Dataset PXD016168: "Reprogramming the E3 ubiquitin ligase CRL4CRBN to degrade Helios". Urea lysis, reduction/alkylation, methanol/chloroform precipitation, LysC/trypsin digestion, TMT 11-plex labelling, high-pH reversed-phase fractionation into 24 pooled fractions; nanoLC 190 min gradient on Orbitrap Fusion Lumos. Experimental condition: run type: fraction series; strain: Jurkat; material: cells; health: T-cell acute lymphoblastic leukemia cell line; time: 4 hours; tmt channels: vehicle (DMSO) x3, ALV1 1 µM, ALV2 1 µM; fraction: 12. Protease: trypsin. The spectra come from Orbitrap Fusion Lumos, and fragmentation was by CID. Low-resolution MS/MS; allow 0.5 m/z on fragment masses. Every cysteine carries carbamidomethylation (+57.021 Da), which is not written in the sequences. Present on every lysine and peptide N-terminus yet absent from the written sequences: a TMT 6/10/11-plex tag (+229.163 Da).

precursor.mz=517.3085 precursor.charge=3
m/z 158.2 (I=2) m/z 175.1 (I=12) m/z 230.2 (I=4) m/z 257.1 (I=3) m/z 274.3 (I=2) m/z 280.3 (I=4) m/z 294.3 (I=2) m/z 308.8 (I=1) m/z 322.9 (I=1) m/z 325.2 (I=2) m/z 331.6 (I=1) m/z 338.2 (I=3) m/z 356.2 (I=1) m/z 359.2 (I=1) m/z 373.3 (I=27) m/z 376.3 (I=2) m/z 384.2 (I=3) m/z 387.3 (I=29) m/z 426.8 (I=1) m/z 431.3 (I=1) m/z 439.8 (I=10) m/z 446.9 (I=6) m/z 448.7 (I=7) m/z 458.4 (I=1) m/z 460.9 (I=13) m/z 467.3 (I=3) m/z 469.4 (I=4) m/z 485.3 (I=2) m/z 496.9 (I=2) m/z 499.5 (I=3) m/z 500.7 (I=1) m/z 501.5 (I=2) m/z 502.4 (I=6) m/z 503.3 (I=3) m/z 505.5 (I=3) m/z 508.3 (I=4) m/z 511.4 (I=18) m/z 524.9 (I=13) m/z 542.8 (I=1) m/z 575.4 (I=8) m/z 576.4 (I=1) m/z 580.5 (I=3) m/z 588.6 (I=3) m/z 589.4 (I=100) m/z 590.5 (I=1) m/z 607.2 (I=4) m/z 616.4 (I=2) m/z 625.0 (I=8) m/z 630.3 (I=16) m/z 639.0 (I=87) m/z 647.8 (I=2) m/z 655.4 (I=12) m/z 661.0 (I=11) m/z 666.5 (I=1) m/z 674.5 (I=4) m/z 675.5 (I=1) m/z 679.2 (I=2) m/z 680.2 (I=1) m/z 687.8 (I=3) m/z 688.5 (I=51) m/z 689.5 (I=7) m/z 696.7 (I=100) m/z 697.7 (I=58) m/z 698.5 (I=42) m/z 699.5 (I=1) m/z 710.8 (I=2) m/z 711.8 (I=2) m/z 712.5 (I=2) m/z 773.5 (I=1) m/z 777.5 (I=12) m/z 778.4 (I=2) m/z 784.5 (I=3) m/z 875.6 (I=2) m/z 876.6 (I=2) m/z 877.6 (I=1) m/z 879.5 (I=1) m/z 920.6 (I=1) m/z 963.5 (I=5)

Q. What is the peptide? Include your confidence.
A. KGEFQEVVR (secure, 99%)

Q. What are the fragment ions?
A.
y1-NH3 158.2
y1 175.1
b1(2+) 294.3
y3 373.3
b3(2+) 387.3
b4(2+) 460.9
y4 502.4
precursor-H2O(3+) 511.4
b5(2+) 524.9
b6(2+) 589.4
y5 or b7-H2O(2+) 630.3
b7(2+) 639.0
b8(2+) 688.5
y6 777.5
y6 isotope 778.4
b4 920.6
y8 963.5

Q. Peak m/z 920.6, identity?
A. The peak at m/z 920.6 is the ion b4, which here means the first 4 residues (KGEF), charge 1+.

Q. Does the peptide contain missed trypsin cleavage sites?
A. Yes, 1; the enzyme did not cut after K1.